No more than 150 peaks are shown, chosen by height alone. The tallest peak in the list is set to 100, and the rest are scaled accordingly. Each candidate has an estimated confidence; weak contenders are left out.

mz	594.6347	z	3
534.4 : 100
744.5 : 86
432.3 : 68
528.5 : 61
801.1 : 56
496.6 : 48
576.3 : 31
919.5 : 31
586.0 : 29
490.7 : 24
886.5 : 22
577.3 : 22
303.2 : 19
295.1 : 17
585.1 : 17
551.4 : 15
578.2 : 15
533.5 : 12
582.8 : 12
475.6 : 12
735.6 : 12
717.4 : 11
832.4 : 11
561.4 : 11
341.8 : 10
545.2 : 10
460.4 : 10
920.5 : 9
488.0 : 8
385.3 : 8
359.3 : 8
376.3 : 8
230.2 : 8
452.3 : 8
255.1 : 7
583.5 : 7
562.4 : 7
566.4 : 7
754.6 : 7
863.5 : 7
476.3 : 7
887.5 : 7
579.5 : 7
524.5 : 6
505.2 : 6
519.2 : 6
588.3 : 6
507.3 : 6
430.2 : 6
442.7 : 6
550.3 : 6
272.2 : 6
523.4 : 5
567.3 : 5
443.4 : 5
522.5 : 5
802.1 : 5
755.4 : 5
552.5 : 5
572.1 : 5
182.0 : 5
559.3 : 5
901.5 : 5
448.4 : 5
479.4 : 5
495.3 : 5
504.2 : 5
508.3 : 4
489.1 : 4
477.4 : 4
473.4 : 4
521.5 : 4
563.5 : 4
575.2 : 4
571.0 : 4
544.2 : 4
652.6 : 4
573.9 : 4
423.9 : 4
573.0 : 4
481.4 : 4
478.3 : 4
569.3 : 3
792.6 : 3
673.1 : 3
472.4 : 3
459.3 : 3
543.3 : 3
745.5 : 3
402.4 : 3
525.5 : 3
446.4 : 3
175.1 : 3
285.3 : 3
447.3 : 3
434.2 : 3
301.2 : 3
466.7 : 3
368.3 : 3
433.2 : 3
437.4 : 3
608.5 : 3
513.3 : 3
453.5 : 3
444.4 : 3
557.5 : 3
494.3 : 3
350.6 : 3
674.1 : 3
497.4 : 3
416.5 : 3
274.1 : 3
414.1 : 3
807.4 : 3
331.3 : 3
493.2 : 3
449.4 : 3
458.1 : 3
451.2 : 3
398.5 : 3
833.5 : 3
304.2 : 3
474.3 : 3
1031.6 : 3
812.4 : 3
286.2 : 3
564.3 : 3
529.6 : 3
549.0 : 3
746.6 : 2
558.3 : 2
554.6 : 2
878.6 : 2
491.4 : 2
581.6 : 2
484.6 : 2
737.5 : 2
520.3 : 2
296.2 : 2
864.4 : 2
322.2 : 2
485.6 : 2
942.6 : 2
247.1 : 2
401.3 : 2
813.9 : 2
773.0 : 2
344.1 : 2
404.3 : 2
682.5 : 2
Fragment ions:
- 295.1: y2
- 863.5: y5
- 432.3: y5^2
- 533.5: y7^2
- 473.4: b2
- 588.3: b3
- 717.4: b4
- 359.3: b4^2
- 832.4: b5
- 919.5: b6
- 460.4: b6^2
- 744.5: b9^2
- 801.1: b10^2
- 735.6: b9-H2O^2
- 833.5: b5 isotope
- 864.4: y5 isotope
- 920.5: b6 isotope
Best candidate: [TMT6plex]-NEDEDSPNK[TMT6plex]LY 99%
Modifications: a TMT 6/10/11-plex tag on the N-terminus and a TMT 6/10/11-plex tag on K9
Chemical formula: C71[13C]8H122N16[15N]2O28
Protein's organism: Homo sapiens

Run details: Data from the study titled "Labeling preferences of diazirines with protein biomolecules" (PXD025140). Derived from Homo sapiens. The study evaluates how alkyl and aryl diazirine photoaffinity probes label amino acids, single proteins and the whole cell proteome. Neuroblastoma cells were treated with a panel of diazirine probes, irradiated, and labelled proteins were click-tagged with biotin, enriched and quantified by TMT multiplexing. Probe-treated SK-N-SH cells UV-irradiated, lysed, biotin-tagged, streptavidin-enriched, on-bead trypsin digestion, TMT labelling, fractionation; nanoLC C18 (PepMap, 120 min gradient), Orbitrap Fusion HCD data-dependent MS/MS. Protease used: trypsin. Setup: Orbitrap Fusion, CID. Fragments were measured at unit resolution, so match them within 0.5 m/z.